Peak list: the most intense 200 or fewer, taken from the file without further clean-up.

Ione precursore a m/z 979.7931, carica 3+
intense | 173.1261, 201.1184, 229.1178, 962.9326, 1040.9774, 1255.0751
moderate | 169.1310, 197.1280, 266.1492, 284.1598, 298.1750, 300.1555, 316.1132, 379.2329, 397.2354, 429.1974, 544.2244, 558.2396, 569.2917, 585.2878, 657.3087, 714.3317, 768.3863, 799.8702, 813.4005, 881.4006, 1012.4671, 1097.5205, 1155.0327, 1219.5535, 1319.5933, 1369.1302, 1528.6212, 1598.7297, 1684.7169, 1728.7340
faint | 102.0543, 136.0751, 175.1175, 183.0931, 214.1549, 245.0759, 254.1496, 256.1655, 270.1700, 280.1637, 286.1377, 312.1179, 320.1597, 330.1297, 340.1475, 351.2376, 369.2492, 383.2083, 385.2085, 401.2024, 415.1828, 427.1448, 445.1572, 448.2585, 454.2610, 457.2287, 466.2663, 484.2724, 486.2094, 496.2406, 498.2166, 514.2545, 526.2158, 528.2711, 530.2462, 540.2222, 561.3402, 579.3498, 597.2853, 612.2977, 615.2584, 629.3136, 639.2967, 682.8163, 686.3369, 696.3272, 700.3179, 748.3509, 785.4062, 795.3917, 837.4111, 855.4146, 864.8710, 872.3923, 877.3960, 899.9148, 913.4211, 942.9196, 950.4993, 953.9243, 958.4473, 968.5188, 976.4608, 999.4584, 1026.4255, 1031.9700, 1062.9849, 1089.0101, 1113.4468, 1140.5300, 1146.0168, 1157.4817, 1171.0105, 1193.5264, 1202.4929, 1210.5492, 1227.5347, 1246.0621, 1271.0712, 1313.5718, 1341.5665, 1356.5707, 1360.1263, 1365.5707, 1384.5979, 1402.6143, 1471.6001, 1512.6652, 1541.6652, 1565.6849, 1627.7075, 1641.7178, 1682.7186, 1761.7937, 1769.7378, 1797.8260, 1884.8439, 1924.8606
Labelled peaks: none
Assignment: no confident match
Neutral mass: 2936.357 Da

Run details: The digesting enzyme was trypsin. Spectrometer: LTQ Orbitrap Elite.